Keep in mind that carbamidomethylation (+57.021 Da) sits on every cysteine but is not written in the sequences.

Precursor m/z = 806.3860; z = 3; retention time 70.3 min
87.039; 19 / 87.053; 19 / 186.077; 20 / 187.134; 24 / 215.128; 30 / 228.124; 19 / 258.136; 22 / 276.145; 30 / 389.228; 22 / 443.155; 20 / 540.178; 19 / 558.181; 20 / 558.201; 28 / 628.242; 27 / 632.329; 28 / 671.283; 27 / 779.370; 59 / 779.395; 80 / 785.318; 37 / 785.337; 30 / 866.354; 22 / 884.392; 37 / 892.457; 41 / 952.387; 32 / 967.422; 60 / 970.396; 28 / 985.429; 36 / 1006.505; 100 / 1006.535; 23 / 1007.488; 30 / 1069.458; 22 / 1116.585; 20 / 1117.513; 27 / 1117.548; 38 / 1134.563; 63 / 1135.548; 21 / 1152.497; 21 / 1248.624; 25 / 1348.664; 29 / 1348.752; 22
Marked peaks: 632.329 y5 | 779.395 y6 +F | 1006.535 y8 +NI | 1134.563 y9 +Q | 970.396 b9 | 1116.585 y9-H2O | 1117.548 y9-NH3 | 952.387 b9-H2O | 1152.497 b11-H2O
Rank 1: NAPTNEDLN[+0.9840]VTLQNIFNEIEK
Chance of being right: 35%
Alternative assignments: NAPTN[+0.9840]EDLNVTLQNIFNEIEK [20%]; N[+0.9840]APTNEDLNVTLQNIFNEIEK [15%]; NAPTNEDLNVTLQNIFNEIEK selected as M+1 [10%]
From protein: site-specific DNA-methyltransferase (adenine-specific) (BIZ48_03595, A0A1Q9J9G4)
Protein positions: 114-134
Protein's organism: Helicobacter pylori
Observed mass: 2416.136 Da

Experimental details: Recorded for this sample: organism: Helicobacter pylori. Proteolysis was carried out with trypsin.